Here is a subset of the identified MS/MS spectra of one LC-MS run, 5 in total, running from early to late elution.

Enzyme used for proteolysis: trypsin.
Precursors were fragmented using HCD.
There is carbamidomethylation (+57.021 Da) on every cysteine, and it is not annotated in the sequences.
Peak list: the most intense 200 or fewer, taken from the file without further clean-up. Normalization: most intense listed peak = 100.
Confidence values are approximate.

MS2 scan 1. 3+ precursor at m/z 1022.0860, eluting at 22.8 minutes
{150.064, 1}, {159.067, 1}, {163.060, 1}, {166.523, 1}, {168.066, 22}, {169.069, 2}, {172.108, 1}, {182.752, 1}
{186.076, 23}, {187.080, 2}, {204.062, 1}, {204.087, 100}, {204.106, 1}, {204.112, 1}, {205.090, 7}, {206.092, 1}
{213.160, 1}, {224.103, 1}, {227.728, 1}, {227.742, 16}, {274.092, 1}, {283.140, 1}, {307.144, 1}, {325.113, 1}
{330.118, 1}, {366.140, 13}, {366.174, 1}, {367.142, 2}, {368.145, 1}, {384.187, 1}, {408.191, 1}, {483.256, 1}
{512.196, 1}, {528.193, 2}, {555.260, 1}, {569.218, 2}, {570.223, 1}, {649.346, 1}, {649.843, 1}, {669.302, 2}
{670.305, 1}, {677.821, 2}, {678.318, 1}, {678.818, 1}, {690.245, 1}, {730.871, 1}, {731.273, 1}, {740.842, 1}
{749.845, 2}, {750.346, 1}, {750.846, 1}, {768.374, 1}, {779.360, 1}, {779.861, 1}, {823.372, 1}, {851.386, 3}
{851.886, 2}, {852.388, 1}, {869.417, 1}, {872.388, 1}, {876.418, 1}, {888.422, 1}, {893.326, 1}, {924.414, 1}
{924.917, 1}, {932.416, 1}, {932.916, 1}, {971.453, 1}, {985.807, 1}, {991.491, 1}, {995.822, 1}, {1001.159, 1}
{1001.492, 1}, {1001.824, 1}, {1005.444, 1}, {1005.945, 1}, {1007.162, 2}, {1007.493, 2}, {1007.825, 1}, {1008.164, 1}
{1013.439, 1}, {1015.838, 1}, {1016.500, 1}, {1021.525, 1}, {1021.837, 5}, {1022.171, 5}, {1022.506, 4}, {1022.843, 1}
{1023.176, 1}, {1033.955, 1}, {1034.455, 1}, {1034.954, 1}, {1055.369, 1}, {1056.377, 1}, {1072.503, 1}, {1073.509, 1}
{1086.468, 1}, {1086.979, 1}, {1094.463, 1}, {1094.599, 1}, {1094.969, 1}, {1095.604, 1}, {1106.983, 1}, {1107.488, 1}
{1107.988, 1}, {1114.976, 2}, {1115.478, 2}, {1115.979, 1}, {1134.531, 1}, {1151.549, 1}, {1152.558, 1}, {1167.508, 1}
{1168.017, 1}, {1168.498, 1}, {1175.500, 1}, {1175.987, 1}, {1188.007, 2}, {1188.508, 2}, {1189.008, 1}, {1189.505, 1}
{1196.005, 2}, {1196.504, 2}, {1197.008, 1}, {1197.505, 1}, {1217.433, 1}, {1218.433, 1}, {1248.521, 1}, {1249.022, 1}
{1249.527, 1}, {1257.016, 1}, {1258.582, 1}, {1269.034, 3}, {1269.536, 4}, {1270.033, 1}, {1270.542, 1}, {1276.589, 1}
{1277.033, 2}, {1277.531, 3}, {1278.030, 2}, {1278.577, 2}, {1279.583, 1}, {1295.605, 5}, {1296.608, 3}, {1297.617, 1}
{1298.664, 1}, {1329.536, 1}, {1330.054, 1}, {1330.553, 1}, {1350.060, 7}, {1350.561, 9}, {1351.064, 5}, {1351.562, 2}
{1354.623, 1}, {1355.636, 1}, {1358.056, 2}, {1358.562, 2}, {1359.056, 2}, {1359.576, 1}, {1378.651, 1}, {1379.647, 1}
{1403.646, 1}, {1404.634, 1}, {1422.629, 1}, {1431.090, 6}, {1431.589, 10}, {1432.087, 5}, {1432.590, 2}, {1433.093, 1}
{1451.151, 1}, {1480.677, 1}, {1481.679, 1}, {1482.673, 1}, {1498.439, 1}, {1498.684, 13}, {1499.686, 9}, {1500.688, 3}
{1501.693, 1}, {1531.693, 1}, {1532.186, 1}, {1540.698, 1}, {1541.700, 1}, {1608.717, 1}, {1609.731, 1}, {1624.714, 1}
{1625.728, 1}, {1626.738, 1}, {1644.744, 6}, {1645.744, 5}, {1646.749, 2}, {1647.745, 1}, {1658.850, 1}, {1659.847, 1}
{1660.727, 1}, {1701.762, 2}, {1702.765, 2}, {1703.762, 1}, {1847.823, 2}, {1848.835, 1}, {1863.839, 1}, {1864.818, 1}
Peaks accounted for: 307.144 y2, 669.302 y5, 1151.549 y10, 168.066 HexNAc-2H2O oxonium, 186.076 HexNAc-H2O oxonium, 204.087 HexNAc oxonium, 366.140 HexHexNAc oxonium, 512.196 HexHexNAcFuc oxonium, 528.193 Hex2HexNAc oxonium, 749.845 Y1²⁺, 851.386 Y2²⁺, 1295.605 Y0, 1498.684 Y1, 1644.744 Y1+Fuc, 1701.762 Y2, 1847.823 Y2+Fuc, 283.140 int. PGQ, 384.187 int. PGQT, 483.256 int. PGQTV, 169.069 HexNAc-2H2O oxonium M+1, 187.080 HexNAc-H2O oxonium M+1, 205.090 HexNAc oxonium M+1, 206.092 HexNAc oxonium M+2, 367.142 HexHexNAc oxonium M+1, 368.145 HexHexNAc oxonium M+2, 670.305 y5 M+1, 750.346 Y1²⁺ M+1, 750.846 Y1²⁺ M+2, 851.886 Y2²⁺ M+1, 852.388 Y2²⁺ M+2, 1152.558 y10 M+1, 1296.608 Y0 M+1, 1297.617 Y0 M+2, 1499.686 Y1 M+1, 1500.688 Y1 M+2, 1501.693 Y1 M+3, 1645.744 Y1+Fuc M+1, 1646.749 Y1+Fuc M+2, 1647.745 Y1+Fuc M+3, 1702.765 Y2 M+1, 1703.762 Y2 M+2, 1848.835 Y2+Fuc M+1
ID: GSPGQTVN(HexNAc4Hex5Fuc1)FTCK
Reliability: high
Elemental formula: C122H198N20O68S; Calculated mass: 3063.2371 Da; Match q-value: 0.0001; Measured neutral mass: 3063.236 Da; Residues whose order the peaks leave open: G1-S2, P3-V7, N8-T10, C11-K12

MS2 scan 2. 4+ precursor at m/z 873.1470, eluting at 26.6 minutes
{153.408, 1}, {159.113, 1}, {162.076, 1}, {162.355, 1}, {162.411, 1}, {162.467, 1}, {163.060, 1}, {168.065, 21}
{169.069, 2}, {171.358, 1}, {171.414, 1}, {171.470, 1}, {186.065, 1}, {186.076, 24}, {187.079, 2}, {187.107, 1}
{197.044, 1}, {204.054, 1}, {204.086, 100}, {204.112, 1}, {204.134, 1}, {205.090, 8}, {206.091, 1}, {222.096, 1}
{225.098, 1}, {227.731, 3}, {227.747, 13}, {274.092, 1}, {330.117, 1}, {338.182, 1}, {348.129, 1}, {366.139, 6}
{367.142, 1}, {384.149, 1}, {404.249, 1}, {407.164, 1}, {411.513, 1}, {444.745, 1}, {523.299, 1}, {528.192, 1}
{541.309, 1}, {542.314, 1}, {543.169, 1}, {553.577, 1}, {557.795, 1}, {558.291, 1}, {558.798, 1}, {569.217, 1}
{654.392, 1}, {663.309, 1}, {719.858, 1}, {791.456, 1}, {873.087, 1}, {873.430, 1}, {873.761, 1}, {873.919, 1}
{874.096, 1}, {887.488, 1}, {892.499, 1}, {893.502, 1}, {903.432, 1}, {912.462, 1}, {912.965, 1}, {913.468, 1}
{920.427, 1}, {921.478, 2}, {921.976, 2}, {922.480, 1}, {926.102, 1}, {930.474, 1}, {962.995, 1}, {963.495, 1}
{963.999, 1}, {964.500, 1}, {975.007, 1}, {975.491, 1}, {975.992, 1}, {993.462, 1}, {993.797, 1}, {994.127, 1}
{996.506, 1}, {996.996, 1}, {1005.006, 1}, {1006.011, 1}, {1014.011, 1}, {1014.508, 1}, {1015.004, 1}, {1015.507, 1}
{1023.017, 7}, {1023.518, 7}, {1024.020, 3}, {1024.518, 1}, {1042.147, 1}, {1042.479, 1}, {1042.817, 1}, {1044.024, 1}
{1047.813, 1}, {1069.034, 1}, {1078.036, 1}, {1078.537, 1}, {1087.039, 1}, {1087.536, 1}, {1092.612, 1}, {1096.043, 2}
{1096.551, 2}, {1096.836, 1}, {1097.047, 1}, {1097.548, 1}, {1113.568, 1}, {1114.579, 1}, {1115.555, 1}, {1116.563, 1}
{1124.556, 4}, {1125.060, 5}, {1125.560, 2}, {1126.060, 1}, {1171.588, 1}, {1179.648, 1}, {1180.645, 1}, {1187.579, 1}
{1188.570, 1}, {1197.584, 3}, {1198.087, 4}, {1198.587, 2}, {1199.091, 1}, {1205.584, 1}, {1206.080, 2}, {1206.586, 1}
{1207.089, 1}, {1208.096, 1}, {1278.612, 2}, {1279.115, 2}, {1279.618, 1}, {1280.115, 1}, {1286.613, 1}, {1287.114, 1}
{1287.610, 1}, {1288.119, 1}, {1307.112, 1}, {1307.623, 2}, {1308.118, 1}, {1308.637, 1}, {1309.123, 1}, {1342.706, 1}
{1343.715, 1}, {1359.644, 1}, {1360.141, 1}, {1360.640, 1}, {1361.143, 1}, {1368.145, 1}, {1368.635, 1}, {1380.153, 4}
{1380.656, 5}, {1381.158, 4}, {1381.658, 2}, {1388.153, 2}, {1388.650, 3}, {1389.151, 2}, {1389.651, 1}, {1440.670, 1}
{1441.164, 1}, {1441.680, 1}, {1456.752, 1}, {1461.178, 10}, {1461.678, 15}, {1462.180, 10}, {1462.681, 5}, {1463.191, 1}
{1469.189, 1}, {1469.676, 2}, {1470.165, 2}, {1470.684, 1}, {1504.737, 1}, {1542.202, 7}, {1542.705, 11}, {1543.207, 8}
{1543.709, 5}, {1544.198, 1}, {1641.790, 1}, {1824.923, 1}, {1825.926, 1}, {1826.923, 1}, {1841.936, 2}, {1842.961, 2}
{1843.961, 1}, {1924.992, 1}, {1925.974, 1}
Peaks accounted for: 159.113 y3²⁺, 404.249 y4, 541.309 y5, 892.499 y8, 168.065 HexNAc-2H2O oxonium, 186.076 HexNAc-H2O oxonium, 204.086 HexNAc oxonium, 366.139 HexHexNAc oxonium, 921.478 Y0²⁺, 1023.017 Y1²⁺, 1096.043 Y1+Fuc²⁺, 1124.556 Y2²⁺, 1197.584 Y2+Fuc²⁺, 1205.584 Y3²⁺, 1841.936 Y0, 225.098 int. HS, 338.182 int. LHS, 169.069 HexNAc-2H2O oxonium M+1, 187.079 HexNAc-H2O oxonium M+1, 205.090 HexNAc oxonium M+1, 206.091 HexNAc oxonium M+2, 367.142 HexHexNAc oxonium M+1, 542.314 y5 M+1, 893.502 y8 M+1, 921.976 Y0²⁺ M+1, 922.480 Y0²⁺ M+2, 1023.518 Y1²⁺ M+1, 1024.020 Y1²⁺ M+2, 1024.518 Y1²⁺ M+3, 1096.551 Y1+Fuc²⁺ M+1, 1097.047 Y1+Fuc²⁺ M+2, 1097.548 Y1+Fuc²⁺ M+3, 1125.060 Y2²⁺ M+1, 1125.560 Y2²⁺ M+2, 1126.060 Y2²⁺ M+3, 1198.087 Y2+Fuc²⁺ M+1, 1198.587 Y2+Fuc²⁺ M+2, 1199.091 Y2+Fuc²⁺ M+3, 1206.080 Y3²⁺ M+1, 1206.586 Y3²⁺ M+2, 1207.089 Y3²⁺ M+3
ID: SVAQN(HexNAc5Hex3Fuc1)YSSITHLHSIGK
Reliability: high
Elemental formula: C144H233N29O70; Calculated mass: 3488.5564 Da; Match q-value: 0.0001; Measured neutral mass: 3488.559 Da; Residues whose order the peaks leave open: S1-I9, T10-L12, I15-K17

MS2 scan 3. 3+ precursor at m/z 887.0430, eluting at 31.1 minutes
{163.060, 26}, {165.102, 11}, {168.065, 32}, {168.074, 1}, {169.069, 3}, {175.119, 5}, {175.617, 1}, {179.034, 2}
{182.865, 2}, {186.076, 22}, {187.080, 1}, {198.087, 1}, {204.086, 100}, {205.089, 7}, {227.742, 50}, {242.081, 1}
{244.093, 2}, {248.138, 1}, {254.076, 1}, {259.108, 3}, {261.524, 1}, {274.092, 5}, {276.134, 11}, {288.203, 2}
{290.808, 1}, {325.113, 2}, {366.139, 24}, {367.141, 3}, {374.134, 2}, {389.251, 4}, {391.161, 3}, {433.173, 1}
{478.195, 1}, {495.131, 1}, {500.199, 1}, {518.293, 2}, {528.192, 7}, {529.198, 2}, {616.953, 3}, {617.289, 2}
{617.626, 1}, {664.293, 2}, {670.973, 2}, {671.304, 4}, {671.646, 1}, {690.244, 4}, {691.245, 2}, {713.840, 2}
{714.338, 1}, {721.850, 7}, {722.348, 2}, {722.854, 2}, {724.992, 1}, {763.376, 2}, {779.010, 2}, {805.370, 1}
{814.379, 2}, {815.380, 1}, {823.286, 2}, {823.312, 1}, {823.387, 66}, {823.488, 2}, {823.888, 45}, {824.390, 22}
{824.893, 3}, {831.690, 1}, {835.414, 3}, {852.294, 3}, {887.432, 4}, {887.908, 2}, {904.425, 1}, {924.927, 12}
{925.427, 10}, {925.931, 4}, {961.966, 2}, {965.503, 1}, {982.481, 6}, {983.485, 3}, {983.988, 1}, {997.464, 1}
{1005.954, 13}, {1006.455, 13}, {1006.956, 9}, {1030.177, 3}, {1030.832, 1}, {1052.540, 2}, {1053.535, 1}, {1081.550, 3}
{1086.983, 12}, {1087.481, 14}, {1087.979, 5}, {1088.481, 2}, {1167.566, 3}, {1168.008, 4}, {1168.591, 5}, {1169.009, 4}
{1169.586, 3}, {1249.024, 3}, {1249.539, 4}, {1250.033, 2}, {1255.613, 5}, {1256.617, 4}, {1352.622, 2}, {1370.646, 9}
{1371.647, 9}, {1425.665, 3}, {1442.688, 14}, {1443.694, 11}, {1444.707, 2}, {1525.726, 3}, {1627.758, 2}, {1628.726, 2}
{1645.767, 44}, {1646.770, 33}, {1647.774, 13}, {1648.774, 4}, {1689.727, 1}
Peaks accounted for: 175.119 y1, 288.203 y2, 389.251 y3, 518.293 y4, 965.503 y8, 1052.540 y9, 1167.566 y10, 276.134 b2, 391.161 b3, 478.195 b4, 664.293 b6, 259.108 b2-NH3, 374.134 b3-NH3, 248.138 a2, 168.065 HexNAc-2H2O oxonium, 186.076 HexNAc-H2O oxonium, 204.086 HexNAc oxonium, 366.139 HexHexNAc oxonium, 528.192 Hex2HexNAc oxonium, 616.953 Y2³⁺, 670.973 Y3³⁺, 721.850 Y0²⁺, 724.992 Y4³⁺, 779.010 Y5³⁺, 823.387 Y1²⁺, 924.927 Y2²⁺, 1005.954 Y3²⁺, 1086.983 Y4²⁺, 1168.008 Y5²⁺, 1442.688 Y0, 1645.767 Y1, 244.093 int. QD, 169.069 HexNAc-2H2O oxonium M+1, 187.080 HexNAc-H2O oxonium M+1, 205.089 HexNAc oxonium M+1, 367.141 HexHexNAc oxonium M+1, 529.198 Hex2HexNAc oxonium M+1, 617.289 Y2³⁺ M+1, 617.626 Y2³⁺ M+2, 722.348 Y0²⁺ M+1, 722.854 Y0²⁺ M+2, 823.888 Y1²⁺ M+1, 824.390 Y1²⁺ M+2, 824.893 Y1²⁺ M+3, 925.427 Y2²⁺ M+1, 925.931 Y2²⁺ M+2, 1006.455 Y3²⁺ M+1, 1006.956 Y3²⁺ M+2, 1053.535 y9 M+1, 1087.481 Y4²⁺ M+1, 1087.979 Y4²⁺ M+2, 1088.481 Y4²⁺ M+3, 1443.694 Y0 M+1, 1444.707 Y0 M+2, 1646.770 Y1 M+1, 1647.774 Y1 M+2, 1648.774 Y1 M+3
ID: FQDSSVFN(HexNAc2Hex5)ETLR
Reliability: high
Elemental formula: C109H171N19O57; Calculated mass: 2658.1066 Da; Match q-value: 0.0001; Measured neutral mass: 2658.107 Da; Residues whose order the peaks leave open: F1-Q2, S5-V6, F7-N8

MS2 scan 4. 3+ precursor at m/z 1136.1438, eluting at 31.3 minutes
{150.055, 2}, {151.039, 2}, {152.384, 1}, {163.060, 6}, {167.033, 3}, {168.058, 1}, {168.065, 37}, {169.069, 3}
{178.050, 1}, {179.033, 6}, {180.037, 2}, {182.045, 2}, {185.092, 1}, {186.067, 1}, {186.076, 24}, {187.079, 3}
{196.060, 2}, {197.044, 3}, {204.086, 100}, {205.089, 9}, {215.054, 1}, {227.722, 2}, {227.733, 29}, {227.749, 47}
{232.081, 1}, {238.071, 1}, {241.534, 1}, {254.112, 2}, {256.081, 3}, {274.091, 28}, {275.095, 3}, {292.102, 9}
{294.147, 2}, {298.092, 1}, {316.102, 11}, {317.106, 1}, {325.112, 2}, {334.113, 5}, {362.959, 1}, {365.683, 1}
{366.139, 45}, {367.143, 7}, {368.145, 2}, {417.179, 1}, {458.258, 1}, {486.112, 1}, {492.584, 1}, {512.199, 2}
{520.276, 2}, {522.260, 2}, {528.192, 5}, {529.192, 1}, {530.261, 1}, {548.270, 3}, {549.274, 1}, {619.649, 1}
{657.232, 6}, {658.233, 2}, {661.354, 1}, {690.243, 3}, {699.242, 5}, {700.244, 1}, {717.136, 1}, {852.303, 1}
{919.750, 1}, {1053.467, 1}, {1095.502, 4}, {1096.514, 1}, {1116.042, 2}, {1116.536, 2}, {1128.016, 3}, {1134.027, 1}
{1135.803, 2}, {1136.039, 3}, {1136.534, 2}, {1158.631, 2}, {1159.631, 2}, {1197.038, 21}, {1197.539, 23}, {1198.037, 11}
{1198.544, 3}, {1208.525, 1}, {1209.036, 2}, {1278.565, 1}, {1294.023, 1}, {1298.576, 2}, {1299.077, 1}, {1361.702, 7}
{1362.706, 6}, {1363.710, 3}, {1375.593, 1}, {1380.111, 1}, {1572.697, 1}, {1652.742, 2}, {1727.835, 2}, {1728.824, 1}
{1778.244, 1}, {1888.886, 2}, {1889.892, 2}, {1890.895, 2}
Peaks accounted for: 294.147 y2, 522.260 y4, 1053.467 y9, 185.092 b2, 548.270 b5, 661.354 b6, 458.258 y4-CH4SO, 254.112 b3-H2O, 417.179 b4-H2O, 530.261 b5-H2O, 520.276 a5, 168.065 HexNAc-2H2O oxonium, 186.076 HexNAc-H2O oxonium, 204.086 HexNAc oxonium, 366.139 HexHexNAc oxonium, 528.192 Hex2HexNAc oxonium, 1095.502 Y0²⁺, 1197.038 Y1²⁺, 1298.576 Y2²⁺, 169.069 HexNAc-2H2O oxonium M+1, 187.079 HexNAc-H2O oxonium M+1, 205.089 HexNAc oxonium M+1, 367.143 HexHexNAc oxonium M+1, 368.145 HexHexNAc oxonium M+2, 529.192 Hex2HexNAc oxonium M+1, 549.274 b5 M+1, 1197.539 Y1²⁺ M+1, 1198.037 Y1²⁺ M+2, 1198.544 Y1²⁺ M+3, 1299.077 Y2²⁺ M+1
ID: SPSYIICNTTSSEEVLDM(ox)K, glycosylated (about 1216 Da of glycan, composition uncertain)
Reliability: high
Measured neutral mass: 3405.410 Da

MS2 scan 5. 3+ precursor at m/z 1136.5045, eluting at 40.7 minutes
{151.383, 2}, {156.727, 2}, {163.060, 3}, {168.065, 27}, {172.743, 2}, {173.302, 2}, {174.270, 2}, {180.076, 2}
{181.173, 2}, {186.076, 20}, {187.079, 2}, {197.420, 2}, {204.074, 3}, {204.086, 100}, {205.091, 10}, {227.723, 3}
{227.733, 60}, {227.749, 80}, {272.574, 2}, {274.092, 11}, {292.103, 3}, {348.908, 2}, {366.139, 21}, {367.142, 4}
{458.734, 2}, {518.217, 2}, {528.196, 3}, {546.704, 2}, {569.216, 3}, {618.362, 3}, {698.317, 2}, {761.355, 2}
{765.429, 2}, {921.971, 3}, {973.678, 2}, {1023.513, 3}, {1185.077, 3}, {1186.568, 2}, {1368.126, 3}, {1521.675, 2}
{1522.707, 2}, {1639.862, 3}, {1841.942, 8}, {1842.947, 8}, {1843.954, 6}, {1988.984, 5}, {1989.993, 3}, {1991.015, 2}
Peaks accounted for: 618.362 y5, 765.429 y6, 761.355 b7, 168.065 HexNAc-2H2O oxonium, 186.076 HexNAc-H2O oxonium, 204.086 HexNAc oxonium, 366.139 HexHexNAc oxonium, 528.196 Hex2HexNAc oxonium, 1185.077 Y4²⁺, 1841.942 Y1, 187.079 HexNAc-H2O oxonium M+1, 205.091 HexNAc oxonium M+1, 367.142 HexHexNAc oxonium M+1, 1842.947 Y1 M+1, 1843.954 Y1 M+2
ID: MTQESALIFPFLNK with an N-glycan of about 1769 Da, composition not settled
Reliability: high
Measured neutral mass: 3406.492 Da